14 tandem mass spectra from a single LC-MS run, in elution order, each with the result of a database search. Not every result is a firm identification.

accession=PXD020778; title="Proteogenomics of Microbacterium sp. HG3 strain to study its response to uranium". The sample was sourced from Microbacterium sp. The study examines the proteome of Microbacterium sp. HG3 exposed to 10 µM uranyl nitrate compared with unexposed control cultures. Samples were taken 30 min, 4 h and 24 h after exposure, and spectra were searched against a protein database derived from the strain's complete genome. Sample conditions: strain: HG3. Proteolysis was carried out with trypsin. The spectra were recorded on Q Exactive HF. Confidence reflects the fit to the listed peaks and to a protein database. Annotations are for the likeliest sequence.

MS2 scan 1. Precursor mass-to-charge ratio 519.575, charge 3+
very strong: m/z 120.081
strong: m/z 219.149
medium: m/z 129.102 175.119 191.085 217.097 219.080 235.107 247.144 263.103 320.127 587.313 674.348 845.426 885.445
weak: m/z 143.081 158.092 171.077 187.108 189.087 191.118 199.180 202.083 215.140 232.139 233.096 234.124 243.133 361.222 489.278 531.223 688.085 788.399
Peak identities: immonium F (120.081), y(1)-NH3 (158.092), TS-H2O internal (171.077), y(1) (175.119), TS internal (189.087), SN internal (202.083), a(2) (235.107), b(2) (263.103), y(4) (489.278), y(8) (788.399), y(9) (845.426)
Interpretation: FDTSNFGGGNAKGER
Estimated probability: 90%
Observed mass: 1555.703 Da

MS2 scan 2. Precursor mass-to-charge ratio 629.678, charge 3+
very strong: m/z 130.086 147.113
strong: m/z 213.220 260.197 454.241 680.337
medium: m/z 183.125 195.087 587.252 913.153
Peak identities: y(1)-NH3 (130.086), y(1) (147.113), y(2) (260.197), b(4) (454.241), b(6) (680.337)
Interpretation: RAPEPEKRPGFFSQIK
Estimated probability: 90%
Observed mass: 1886.012 Da

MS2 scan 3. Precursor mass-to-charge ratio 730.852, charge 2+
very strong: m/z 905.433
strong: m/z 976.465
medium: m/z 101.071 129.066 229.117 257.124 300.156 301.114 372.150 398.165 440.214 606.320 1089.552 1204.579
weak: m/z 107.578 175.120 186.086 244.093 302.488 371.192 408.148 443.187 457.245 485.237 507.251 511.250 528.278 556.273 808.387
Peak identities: a(2) (101.071), b(2) (129.066), y(1) (175.120), GQ internal (186.086), DL internal (229.117), QD internal (244.093), b(3) (257.124), DLA internal (300.156), GQD internal (301.114), b(4) (372.150), b(5) (485.237), y(5) (507.251), a(6) (528.278), b(6) (556.273), y(6) (606.320), y(8) (808.387), y(9) (905.433), y(10) (976.465), y(11) (1089.552), y(12) (1204.579)
Interpretation: AGQDLAPSDVSSSAR
Estimated probability: 99%
Observed mass: 1459.689 Da

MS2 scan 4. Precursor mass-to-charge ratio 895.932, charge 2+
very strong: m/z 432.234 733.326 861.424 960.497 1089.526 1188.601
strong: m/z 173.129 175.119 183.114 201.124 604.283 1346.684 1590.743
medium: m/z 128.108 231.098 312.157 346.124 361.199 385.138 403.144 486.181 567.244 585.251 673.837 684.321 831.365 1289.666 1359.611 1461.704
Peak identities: a(2) (173.129), y(1) (175.119), b(2)-H2O (183.114), b(2) (201.124), TE internal (231.098), b(3)-H2O (312.157), TED internal (346.124), y(2) (361.199), TEDG internal (403.144), y(3) (432.234), b(6)-H2O (585.251), y(5) (604.283), y(12)++ (673.837), b(7)-H2O (684.321), y(6) (733.326), b(8) (831.365), y(7) (861.424), y(8) (960.497), y(9) (1089.526), y(10) (1188.601), y(11) (1289.666), y(12) (1346.684), b(13) (1359.611), y(13) (1461.704), y(14) (1590.743)
Interpretation: VTEDGTVEVKEGDAWR
Estimated probability: 99%
Observed mass: 1789.849 Da

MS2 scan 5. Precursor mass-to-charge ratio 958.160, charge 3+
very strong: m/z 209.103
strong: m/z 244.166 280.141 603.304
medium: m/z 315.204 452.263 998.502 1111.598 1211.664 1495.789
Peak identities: b(2) (209.103), y(2) (244.166), b(3) (280.141), y(3) (315.204), y(4) (452.263), b(6) (603.304), y(9) (998.502), y(10) (1111.598), y(14) (1495.789)
Interpretation: AHASHVATLHTNHGDIVINLFGDHAPK
Estimated probability: 90%
Observed mass: 2871.458 Da

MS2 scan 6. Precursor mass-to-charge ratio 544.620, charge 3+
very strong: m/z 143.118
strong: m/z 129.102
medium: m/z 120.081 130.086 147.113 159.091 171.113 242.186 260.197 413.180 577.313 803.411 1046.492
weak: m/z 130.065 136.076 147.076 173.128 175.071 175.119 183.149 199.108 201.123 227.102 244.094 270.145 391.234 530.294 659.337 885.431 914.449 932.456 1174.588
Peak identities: y(1)-H2O (129.102), y(1)-NH3 (130.086), a(2) (143.118), SS-CO internal (147.076), y(1) (147.113), immonium W (159.091), b(2) (171.113), IS-CO internal (173.128), SS internal (175.071), EP-CO internal (199.108), IS internal (201.123), EP internal (227.102), y(2)-H2O (242.186), NE internal (244.094), y(2) (260.197), y(3) (391.234), PEW internal (413.180), y(4) (577.313), y(6) (803.411), y(7)-H2O (914.449), y(7) (932.456), y(8) (1046.492), y(9) (1174.588)
Interpretation: GISSLKNEPEWMLK
Estimated probability: 99%
Observed mass: 1630.838 Da

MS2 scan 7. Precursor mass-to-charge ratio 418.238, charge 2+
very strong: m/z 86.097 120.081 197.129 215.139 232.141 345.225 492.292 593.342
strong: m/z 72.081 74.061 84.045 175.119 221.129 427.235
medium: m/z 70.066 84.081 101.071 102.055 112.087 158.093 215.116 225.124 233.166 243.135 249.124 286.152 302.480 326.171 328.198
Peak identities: immonium T (74.061), immonium E-H2O (84.045), immonium L/I (86.097), a(1) (102.055), immonium R-NH3 (112.087), immonium F (120.081), y(1)-NH3 (158.093), y(1) (175.119), y(2)-NH3 (215.116), a(2) (215.139), TF-CO internal (221.129), b(2)-H2O (225.124), y(2) (232.141), b(2) (243.135), TF internal (249.124), b(3)-H2O (326.171), y(3)-NH3 (328.198), y(3) (345.225), y(4) (492.292), y(5) (593.342)
Interpretation: ELTFLGR
Estimated probability: 99%
Observed mass: 834.461 Da

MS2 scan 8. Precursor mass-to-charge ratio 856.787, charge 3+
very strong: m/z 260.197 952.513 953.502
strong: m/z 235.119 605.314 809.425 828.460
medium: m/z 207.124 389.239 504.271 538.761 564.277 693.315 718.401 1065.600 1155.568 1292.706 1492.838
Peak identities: PH-CO internal (207.124), PH internal (235.119), y(2) (260.197), y(3) (389.239), y(4) (504.271), b(9)++ (538.761), PHITD internal (564.277), y(5) (605.314), y(6) (718.401), y(8) (952.513), y(9) (1065.600), y(13) (1492.838)
Interpretation: ERRGEYLGDTVQVIPHITDEIK
Estimated probability: 90%
Observed mass: 2567.339 Da

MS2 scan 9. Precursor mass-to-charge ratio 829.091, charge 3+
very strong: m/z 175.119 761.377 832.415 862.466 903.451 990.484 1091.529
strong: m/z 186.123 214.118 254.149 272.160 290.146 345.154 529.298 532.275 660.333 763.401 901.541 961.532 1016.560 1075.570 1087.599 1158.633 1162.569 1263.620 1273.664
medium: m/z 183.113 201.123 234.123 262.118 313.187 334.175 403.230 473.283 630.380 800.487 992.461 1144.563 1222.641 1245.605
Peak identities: y(1) (175.119), VN-CO internal (186.123), VN internal (214.118), NF-CO internal (234.123), NF internal (262.118), y(2) (290.146), VVN internal (313.187), GIY internal (334.175), y(3) (403.230), b(5) (529.298), y(4) (532.275), y(5) (660.333), y(6) (761.377), b(7) (763.401), y(7) (832.415), b(8) (862.466), y(8) (903.451), b(9) (961.532), y(9) (990.484), b(10) (1075.570), y(10) (1091.529), y(11)-H2O (1144.563), y(11) (1162.569), b(11) (1222.641), y(12)-H2O (1245.605), y(12) (1263.620)
Interpretation: KTEGIYAVVNFTATSAATQELDR
Estimated probability: 99%
Observed mass: 2484.251 Da

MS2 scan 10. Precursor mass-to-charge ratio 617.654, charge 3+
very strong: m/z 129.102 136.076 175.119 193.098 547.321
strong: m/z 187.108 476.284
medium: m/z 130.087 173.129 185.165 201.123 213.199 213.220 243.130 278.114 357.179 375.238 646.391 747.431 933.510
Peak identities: immonium Y (136.076), TV-CO internal (173.129), y(1) (175.119), a(2) (193.098), TV internal (201.123), b(3) (278.114), GAEV internal (357.179), y(3) (375.238), y(4) (476.284), y(5) (547.321), y(6) (646.391), y(7) (747.431), y(9) (933.510)
Interpretation: GYGAEVVLEGETVATSLR
Estimated probability: 90%
Observed mass: 1849.940 Da

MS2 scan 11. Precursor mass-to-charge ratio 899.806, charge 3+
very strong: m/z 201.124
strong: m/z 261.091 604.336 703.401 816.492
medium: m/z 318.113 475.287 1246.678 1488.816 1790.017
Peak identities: b(2) (201.124), ME internal (261.091), MEG internal (318.113), y(4) (475.287), y(5) (604.336), y(6) (703.401), y(7) (816.492), y(11) (1246.678), y(13) (1488.816), y(16) (1790.017)
Interpretation: SIMEGVQYSTINKDTTLLVEQSIK
Estimated probability: 90%
Observed mass: 2696.396 Da

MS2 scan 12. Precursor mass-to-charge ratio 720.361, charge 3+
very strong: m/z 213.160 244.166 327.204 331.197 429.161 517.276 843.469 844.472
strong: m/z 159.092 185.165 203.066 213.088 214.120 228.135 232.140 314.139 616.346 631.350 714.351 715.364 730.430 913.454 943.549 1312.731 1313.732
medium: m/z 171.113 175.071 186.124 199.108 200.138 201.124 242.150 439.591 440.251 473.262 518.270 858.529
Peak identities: immonium W (159.092), a(2) (175.071), b(2) (203.066), y(2) (244.166), VNL internal (327.204), y(3) (331.197), PDTD internal (429.161), PTLQ internal (440.251), y(4) (517.276), y(5) (616.346), parent-H2O+++ (714.351), y(7) (843.469), y(7) isotope (844.472)
Interpretation: SDFPDTDPTLQVNLVWSPK
Estimated probability: 90%
Observed mass: 2158.061 Da

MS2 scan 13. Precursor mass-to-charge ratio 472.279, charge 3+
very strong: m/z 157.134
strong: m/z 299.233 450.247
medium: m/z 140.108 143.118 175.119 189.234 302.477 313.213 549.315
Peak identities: a(2) (143.118), y(1) (175.119), y(4) (450.247), y(5) (549.315)
Interpretation: GLLPPGFALVGFAR
Estimated probability: 60%
Observed mass: 1413.815 Da

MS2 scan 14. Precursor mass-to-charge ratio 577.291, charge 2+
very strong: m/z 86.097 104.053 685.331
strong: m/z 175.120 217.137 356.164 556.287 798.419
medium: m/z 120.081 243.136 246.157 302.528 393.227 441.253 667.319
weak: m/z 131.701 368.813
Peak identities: immonium L/I (86.097), immonium M (104.053), immonium F (120.081), y(1) (175.120), IE internal (243.136), y(2) (246.157), b(3) (356.164), y(3) (393.227), y(4) (556.287), y(5)-H2O (667.319), y(5) (685.331), y(6) (798.419)
Interpretation: [Gln->pyro-Glu]-QLMIEYFAR
Estimated probability: 99%
Observed mass: 1152.567 Da